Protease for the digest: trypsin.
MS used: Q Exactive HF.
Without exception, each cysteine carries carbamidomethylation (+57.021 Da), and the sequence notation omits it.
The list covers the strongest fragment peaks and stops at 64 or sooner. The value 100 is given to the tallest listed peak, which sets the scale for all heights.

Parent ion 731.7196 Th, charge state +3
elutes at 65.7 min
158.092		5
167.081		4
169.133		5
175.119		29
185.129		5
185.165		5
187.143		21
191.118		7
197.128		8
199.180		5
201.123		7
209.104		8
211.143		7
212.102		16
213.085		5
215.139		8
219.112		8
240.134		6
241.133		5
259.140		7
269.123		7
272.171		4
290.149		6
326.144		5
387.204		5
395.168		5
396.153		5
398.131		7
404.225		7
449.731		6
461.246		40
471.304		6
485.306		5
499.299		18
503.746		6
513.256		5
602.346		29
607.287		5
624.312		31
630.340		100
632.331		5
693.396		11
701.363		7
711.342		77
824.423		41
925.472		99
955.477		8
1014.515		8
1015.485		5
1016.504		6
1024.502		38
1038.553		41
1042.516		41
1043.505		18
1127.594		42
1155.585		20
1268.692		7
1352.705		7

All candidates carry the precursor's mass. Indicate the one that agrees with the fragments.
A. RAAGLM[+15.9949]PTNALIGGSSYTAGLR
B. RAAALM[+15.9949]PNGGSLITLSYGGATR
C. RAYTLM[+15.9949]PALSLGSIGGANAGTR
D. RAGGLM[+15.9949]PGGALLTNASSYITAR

Result: B, RAAALM[+15.9949]PNGGSLITLSYGGATR. Matched ions (b and y): 1 for A, 15 for B, 2 for C and 1 for D.

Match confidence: very strong
What each peak is: 158.09 [y1-NH3]; 175.12 [y1]; 185.13 [internal AL]; 187.14 [internal IT-CO]; 197.13 [internal IT-H2O]; 201.12 [internal SL]; 212.10 [internal PN]; 215.14 [internal IT]; 259.14 [y2-NH3]; 269.12 [internal PNG]; 326.14 [internal PNGG]; 387.20 [y4-NH3]; 404.23 [y4]; 449.73 [b9^2]; 461.25 [y5]; 602.35 [a6]; 607.29 [y6-NH3]; 624.31 [y6]; 630.34 [b6]; 632.33 [y19^3]; 711.34 [y7]; 824.42 [y8]; 925.47 [y9]; 955.48 [b10]; 1014.52 [a11]; 1024.50 [b11-H2O]; 1038.55 [y10]; 1042.52 [b11]; 1127.59 [a12]; 1155.59 [b12]; 1268.69 [b13]; 1352.71 [y14]